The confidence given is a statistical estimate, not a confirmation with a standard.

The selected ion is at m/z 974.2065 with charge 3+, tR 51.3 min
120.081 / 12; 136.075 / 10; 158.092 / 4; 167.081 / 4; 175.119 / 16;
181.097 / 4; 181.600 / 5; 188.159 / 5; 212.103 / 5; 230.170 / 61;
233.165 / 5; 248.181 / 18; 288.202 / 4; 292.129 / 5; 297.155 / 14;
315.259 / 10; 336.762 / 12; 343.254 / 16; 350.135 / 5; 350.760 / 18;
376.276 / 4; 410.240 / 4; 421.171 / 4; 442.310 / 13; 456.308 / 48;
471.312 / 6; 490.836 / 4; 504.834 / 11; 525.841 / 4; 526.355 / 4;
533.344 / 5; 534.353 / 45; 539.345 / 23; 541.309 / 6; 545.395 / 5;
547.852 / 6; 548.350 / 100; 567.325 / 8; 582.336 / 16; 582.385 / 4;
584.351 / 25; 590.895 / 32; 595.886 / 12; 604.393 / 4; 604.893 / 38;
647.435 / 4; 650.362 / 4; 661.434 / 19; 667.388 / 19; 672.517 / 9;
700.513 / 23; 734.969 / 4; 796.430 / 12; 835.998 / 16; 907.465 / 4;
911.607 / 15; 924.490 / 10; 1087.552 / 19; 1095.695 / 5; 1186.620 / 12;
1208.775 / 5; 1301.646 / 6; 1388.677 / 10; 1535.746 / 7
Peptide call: (tmt)-LK(tmt)PNPSLLFSDVYQEM(ox)PAQLR
Match probability: 98%
Modified residues: a TMT 6/10/11-plex tag on the N-terminus, a TMT 6/10/11-plex tag on K2 and oxidation on M16; Calculated mass: 2919.5934 Da; Error: +1.5 ppm; Matched intensity: 74%; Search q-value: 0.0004; Protein: 2-oxoisovalerate dehydrogenase subunit alpha, mitochondrial (Bckdha, P11960); Species: Rattus norvegicus; Measured neutral mass: 2919.598 Da; Stretches of unproven order: P3-N4, S10-D11, V12-M16, P17-Q19
Identified fragments: [(548.350, "b6(2+)"), (230.170, "intact tag"), (456.308, "b4(2+)"), (604.893, "b7(2+)"), (584.351, "y5"), (539.345, "b6-H2O(2+)"), (700.513, "b2"), (1087.552, "y9-CH4SO"), (661.434, "b8(2+)"), (667.388, "y6-CH4SO"), (350.760, "b2(2+)"), (343.254, "b1"), (835.998, "b11(2+)"), (175.119, "y1"), (911.607, "b4"), (297.155, "int. PAQ"), (120.081, "imm. F"), (1186.620, "y10-CH4SO"), (796.430, "y7-CH4SO"), (595.886, "b7-H2O(2+)"), (504.834, "b5(2+)"), (1388.677, "y12-CH4SO"), (136.075, "imm. Y"), (315.259, "a1"), (924.490, "y8-CH4SO"), (672.517, "a2"), (567.325, "y5-NH3"), (1535.746, "y13-CH4SO"), (1301.646, "y11-CH4SO"), (292.129, "int. YQ"), (1095.695, "b6"), (212.103, "int. PN"), (350.135, "int. FSD"), (1208.775, "b7"), (410.240, "int. PAQL"), (158.092, "y1-NH3"), (734.969, "b9(2+)"), (288.202, "y2"), (421.171, "int. YQE")]

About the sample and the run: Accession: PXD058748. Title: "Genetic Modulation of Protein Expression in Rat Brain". Source species: Rattus norvegicus. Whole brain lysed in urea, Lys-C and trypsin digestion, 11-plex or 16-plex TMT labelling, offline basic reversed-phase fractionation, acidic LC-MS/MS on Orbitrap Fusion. Conditions of this sample: material: whole brain. Protease: trypsin. Note that the data were acquired on Orbitrap Fusion with HCD fragmentation.